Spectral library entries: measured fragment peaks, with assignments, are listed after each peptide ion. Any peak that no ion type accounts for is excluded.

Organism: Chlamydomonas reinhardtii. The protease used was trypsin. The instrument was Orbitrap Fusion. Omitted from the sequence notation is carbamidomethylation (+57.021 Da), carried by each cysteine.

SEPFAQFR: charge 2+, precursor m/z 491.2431
70.07 [1.00] immonium P
521.28 [0.80] y4+
765.40 [0.80] y6+
668.35 [0.72] y5+
189.09 [0.60] a2+
383.21 [0.54] y6++
101.07 [0.48] immonium Q
217.13 [0.46] internal-PF-CO
217.08 [0.25] b2+
245.13 [0.15] internal-PF
450.24 [0.13] y3+
120.08 [0.09] immonium F
175.12 [0.09] y1+
316.16 [0.08] internal-PFA
102.06 [0.06] immonium E
322.19 [0.06] y2+
748.38 [0.05] y6-NH3+
305.16 [0.05] y2-NH3+
444.22 [0.03] internal-PFAQ
158.09 [0.02] y1-NH3+
504.26 [0.02] y4-NH3+
433.22 [0.02] y3-NH3+
Assignment confidence: confident

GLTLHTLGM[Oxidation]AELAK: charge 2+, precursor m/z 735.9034
272.16 [1.00] b3+
949.50 [0.76] y9+
110.07 [0.74] immonium H
129.10 [0.69] y1-H2O+
218.15 [0.59] y2+
254.15 [0.55] b3-H2O+
147.11 [0.31] y1+
171.11 [0.30] b2+
534.78 [0.28] y10-H2O++
130.09 [0.28] y1-NH3+
784.45 [0.27] y8-CH4SO+
331.23 [0.26] y3+
511.79 [0.23] y10-CH4SO++
543.78 [0.22] y10++
143.12 [0.21] a2+
1140.58 [0.20] b11+
Assignment confidence: confident